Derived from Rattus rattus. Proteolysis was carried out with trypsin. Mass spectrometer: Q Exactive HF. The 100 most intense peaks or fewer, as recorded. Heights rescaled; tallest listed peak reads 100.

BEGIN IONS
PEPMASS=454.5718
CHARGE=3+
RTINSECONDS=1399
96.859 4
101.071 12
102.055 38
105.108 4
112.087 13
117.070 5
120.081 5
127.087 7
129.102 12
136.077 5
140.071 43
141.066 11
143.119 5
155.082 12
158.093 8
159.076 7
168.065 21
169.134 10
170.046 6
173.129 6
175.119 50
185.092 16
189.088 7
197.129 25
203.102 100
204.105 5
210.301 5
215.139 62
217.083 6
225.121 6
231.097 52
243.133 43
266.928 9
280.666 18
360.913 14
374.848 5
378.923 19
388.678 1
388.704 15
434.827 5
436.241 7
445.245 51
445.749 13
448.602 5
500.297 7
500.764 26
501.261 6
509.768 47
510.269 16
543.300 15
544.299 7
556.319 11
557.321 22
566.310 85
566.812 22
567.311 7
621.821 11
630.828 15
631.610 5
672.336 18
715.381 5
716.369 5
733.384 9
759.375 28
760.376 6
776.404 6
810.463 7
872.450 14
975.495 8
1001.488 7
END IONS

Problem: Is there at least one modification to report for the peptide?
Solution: No, there is none to report.

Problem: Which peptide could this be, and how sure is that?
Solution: TELELSETQRR - 99%

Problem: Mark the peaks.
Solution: a2 = 203.102; y9++ = 566.310; int(EL-CO) = 215.139; b2 = 231.097; y7++ = 445.245; y1 = 175.119; y8++ = 509.768; int(EL) = 243.133; immonium E = 102.055; y6-NH3 = 759.375; y8-H2O++ = 500.764; y9++ isotope = 566.812; y4++ = 280.666; y5-NH3 = 672.336; y8++ isotope = 510.269; y4-NH3 = 543.300; y10++ = 630.828; y6++ = 388.704; y7-NH3 = 872.450; immonium R-NH3 = 112.087; y7++ isotope = 445.749; immonium Q = 101.071; y10-H2O++ = 621.821; y1-NH3 = 158.093; y9++ 2nd isotope = 567.311; y4-NH3 isotope = 544.299; int(SE-CO) = 189.088; y7-H2O++ = 436.241; y8-H2O++ isotope = 501.261; int(SE) = 217.083; int(EL-H2O) = 225.121; y6-NH3 isotope = 760.376; y6 = 776.404; a2 isotope = 204.105